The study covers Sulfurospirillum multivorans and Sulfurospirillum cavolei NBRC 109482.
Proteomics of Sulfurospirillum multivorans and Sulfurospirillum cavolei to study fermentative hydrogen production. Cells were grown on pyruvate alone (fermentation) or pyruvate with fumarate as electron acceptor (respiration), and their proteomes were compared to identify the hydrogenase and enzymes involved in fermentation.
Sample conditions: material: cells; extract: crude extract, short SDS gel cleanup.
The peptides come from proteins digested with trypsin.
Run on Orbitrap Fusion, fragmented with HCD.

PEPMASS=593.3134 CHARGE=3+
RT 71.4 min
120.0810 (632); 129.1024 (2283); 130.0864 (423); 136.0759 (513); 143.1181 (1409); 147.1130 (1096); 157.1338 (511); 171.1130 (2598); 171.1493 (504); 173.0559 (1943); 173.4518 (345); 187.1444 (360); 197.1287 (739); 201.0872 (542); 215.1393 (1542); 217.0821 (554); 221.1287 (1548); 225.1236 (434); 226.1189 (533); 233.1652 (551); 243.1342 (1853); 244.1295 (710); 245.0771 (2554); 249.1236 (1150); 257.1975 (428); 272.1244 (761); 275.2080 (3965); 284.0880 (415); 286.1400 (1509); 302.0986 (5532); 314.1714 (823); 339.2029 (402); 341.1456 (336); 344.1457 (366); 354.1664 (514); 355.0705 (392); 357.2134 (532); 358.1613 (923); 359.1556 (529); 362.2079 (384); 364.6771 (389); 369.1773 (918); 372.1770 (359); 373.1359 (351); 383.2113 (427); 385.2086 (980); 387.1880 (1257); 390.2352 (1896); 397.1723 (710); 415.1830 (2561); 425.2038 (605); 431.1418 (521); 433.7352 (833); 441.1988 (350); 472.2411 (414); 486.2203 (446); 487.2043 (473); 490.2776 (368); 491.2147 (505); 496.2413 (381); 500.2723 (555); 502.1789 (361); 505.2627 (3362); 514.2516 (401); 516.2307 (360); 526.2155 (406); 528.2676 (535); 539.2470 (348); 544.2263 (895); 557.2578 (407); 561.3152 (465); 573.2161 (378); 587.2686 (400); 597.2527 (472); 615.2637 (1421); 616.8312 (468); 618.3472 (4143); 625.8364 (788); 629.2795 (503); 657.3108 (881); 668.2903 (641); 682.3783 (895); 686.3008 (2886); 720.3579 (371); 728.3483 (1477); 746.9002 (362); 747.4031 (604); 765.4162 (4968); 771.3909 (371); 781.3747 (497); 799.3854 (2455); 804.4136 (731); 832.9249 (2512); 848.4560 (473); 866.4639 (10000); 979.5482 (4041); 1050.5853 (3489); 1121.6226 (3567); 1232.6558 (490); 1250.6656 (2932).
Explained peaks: 147.1130 -> y_1 | 275.2080 -> y_2 | 390.2352 -> y_3 | 505.2627 -> y_4 | 618.3472 -> y_5 | 765.4162 -> y_6 | 383.2113 -> y_6²⁺ | 866.4639 -> y_7 | 433.7352 -> y_7²⁺ | 979.5482 -> y_8 | 490.2776 -> y_8²⁺ | 1050.5853 -> y_9 | 1121.6226 -> y_10 | 561.3152 -> y_10²⁺ | 1250.6656 -> y_11 | 625.8364 -> y_11²⁺ | 682.3783 -> y_12²⁺ | 746.9002 -> y_13²⁺ | 804.4136 -> y_14²⁺ | 832.9249 -> y_15²⁺ | 171.1130 -> b_2 | 286.1400 -> b_3 | 415.1830 -> b_4 | 528.2676 -> b_5 | 657.3108 -> b_6 | 728.3483 -> b_7 | 799.3854 -> b_8 | 129.1024 -> y_1-H2O | 130.0864 -> y_1-NH3 | 257.1975 -> y_2-H2O | 244.1295 -> y_4-H2O²⁺ | 747.4031 -> y_6-H2O | 848.4560 -> y_7-H2O | 1232.6558 -> y_11-H2O | 616.8312 -> y_11-H2O²⁺ | 397.1723 -> b_4-H2O | 781.3747 -> b_8-H2O | 143.1181 -> a_2 | 387.1880 -> a_4 | 500.2723 -> a_5 | 771.3909 -> a_8 | 173.0559 -> int(GD) | 187.1444 -> int(IT-CO) | 197.1287 -> int(IT-H2O) | 201.0872 -> int(EA) | 215.1393 -> int(IT) | 217.0821 -> int(DE-CO) | 221.1287 -> int(TF-CO) | 225.1236 -> int(EI-H2O) | 243.1342 -> int(EI) | 245.0771 -> int(DE) | 249.1236 -> int(TF) | 272.1244 -> int(EAA) | 284.0880 -> int(GDE-H2O) | 302.0986 -> int(GDE) | 314.1714 -> int(IEA) | 344.1457 -> int(IDD) | 354.1664 -> int(EIE-H2O) | 357.2134 -> int(AAIT) | 358.1613 -> int(DEI) | 359.1556 -> int(DDK) | 362.2079 -> int(ITF) | 372.1770 -> int(EIE) | 385.2086 -> int(IEAA) | 472.2411 -> int(IDDK) | 487.2043 -> int(DEIE) | 491.2147 -> int(FIDD) | 120.0810 -> immonium F
Best hit: IGDEIEAAITFIDDKK (high, 99%)
Modifications: none
Molecular formula: C79H128N18O28
Monoisotopic mass: 1776.9145 Da
Mass error: +2.1 ppm
Bonds covered: 15 of 15
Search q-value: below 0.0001
Taxon: Sulfurospirillum multivorans
Residues the ladder does not order: none